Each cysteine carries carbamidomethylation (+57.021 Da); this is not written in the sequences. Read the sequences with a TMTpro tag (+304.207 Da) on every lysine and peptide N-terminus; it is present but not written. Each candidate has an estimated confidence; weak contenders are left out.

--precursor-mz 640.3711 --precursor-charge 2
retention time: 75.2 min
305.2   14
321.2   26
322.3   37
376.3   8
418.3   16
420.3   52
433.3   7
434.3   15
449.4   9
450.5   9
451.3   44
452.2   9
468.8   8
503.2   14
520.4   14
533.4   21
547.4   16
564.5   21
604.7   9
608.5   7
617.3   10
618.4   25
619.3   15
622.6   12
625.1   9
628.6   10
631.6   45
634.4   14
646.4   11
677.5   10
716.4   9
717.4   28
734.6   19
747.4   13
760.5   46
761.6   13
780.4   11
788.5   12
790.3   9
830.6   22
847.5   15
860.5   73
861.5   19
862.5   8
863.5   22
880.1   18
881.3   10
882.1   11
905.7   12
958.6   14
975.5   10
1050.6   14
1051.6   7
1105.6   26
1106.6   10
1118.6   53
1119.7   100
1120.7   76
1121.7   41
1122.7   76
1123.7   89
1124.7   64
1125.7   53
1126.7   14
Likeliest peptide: DIINPTFR
Estimated probability: 99%
PTMs: only the fixed ones; Mass error: +1.5 ppm; Cleavages seen: 6 of 7; Taxon: Rattus norvegicus
Annotation:
305.2   14 = y2-17
321.2   26 = ?
322.3   37 = y2
376.3   8 = ?
418.3   16 = ?
420.3   52 = b1
433.3   7 = ?
434.3   15 = ?
449.4   9 = ?
450.5   9 = ?
451.3   44 = ?
452.2   9 = ?
468.8   8 = ?
503.2   14 = ?
520.4   14 = y4
533.4   21 = b2
547.4   16 = ?
564.5   21 = ?
604.7   9 = ?
608.5   7 = ?
617.3   10 = ?
618.4   25 = a3
619.3   15 = ?
622.6   12 = ?
625.1   9 = ?
628.6   10 = ?
631.6   45 = precursor-18(2+)
634.4   14 = y5
646.4   11 = b3
677.5   10 = ?
716.4   9 = ?
717.4   28 = ?
734.6   19 = ?
747.4   13 = y6
760.5   46 = b4
761.6   13 = b4 iso1
780.4   11 = ?
788.5   12 = ?
790.3   9 = ?
830.6   22 = ?
847.5   15 = ?
860.5   73 = y7
861.5   19 = y7 iso1
862.5   8 = ?
863.5   22 = ?
880.1   18 = ?
881.3   10 = ?
882.1   11 = ?
905.7   12 = ?
958.6   14 = b6
975.5   10 = ?
1050.6   14 = ?
1051.6   7 = ?
1105.6   26 = b7
1106.6   10 = b7 iso1
1118.6   53 = ?
1119.7   100 = ?
1120.7   76 = ?
1121.7   41 = ?
1122.7   76 = ?
1123.7   89 = ?
1124.7   64 = ?
1125.7   53 = ?
1126.7   14 = ?

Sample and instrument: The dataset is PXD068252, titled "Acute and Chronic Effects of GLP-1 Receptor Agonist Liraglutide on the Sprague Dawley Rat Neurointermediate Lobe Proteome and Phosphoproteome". Species of origin: Rattus norvegicus. Conditions of this sample: material: neurointermediate lobe of pituitary; strain: Sprague Dawley; fraction: 12. The protein sample was treated with trypsin for digestion. The mass spectrometer used was Orbitrap Fusion Lumos, with CID as the fragmentation method. MS2 resolution: low (0.5 m/z tolerance).